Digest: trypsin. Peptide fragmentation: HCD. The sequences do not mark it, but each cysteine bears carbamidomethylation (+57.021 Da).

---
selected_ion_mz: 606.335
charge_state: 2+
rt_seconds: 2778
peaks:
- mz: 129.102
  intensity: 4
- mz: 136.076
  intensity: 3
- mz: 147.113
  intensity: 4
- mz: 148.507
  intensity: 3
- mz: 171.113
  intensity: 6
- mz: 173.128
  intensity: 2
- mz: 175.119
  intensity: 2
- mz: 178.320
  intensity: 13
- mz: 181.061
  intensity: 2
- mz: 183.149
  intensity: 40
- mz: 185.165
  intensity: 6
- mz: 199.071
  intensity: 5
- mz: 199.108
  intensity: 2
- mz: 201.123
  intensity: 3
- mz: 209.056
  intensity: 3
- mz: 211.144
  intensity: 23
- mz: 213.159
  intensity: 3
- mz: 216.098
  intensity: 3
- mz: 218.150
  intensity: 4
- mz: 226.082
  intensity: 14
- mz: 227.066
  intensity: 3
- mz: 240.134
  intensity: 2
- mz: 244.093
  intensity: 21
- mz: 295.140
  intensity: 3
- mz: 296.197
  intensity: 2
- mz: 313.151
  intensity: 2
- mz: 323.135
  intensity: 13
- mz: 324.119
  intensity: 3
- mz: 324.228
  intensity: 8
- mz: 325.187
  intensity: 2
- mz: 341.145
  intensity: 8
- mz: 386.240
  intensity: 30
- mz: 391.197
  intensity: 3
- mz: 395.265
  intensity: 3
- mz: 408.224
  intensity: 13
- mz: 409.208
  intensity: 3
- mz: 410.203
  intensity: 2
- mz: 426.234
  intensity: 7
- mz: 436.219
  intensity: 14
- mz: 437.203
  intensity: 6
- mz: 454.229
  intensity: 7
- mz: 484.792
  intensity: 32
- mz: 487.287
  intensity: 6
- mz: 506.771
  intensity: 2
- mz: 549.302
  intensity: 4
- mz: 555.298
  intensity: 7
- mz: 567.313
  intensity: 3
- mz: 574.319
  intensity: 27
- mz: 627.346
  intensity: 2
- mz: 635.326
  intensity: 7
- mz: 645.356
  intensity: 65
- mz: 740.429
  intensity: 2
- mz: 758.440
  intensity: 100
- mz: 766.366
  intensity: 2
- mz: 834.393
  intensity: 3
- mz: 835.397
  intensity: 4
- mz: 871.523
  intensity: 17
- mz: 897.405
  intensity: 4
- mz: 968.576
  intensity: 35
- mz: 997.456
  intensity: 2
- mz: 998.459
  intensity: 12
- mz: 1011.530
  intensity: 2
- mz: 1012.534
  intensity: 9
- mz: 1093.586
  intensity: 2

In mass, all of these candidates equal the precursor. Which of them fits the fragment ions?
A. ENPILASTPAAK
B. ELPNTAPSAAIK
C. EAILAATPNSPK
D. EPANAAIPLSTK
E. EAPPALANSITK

A - ENPILASTPAAK. Match counts for b and y ions: 14 for A, 3 for B, 1 for C, 1 for D and 1 for E.

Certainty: 99%
Fragment annotation:
* 129.102 = y1-H2O
* 147.113 = y1
* 171.113 = int(TP-CO)
* 183.149 = int(PI-CO)
* 199.108 = int(TP)
* 201.123 = y2-NH3
* 211.144 = int(PI)
* 216.098 = a2
* 218.150 = y2
* 226.082 = b2-H2O
* 227.066 = b2-NH3
* 240.134 = int(PAA)
* 244.093 = b2
* 313.151 = a3
* 323.135 = b3-H2O
* 324.119 = b3-NH3
* 324.228 = int(PIL)
* 325.187 = int(NPI)
* 341.145 = b3
* 386.240 = y4
* 395.265 = int(PILA)
* 426.234 = a4
* 436.219 = b4-H2O
* 437.203 = b4-NH3
* 454.229 = b4
* 484.792 = y10++
* 487.287 = y5
* 549.302 = b5-H2O
* 567.313 = b5
* 574.319 = y6
* 627.346 = y7-H2O
* 645.356 = y7
* 740.429 = y8-H2O
* 758.440 = y8
* 871.523 = y9
* 968.576 = y10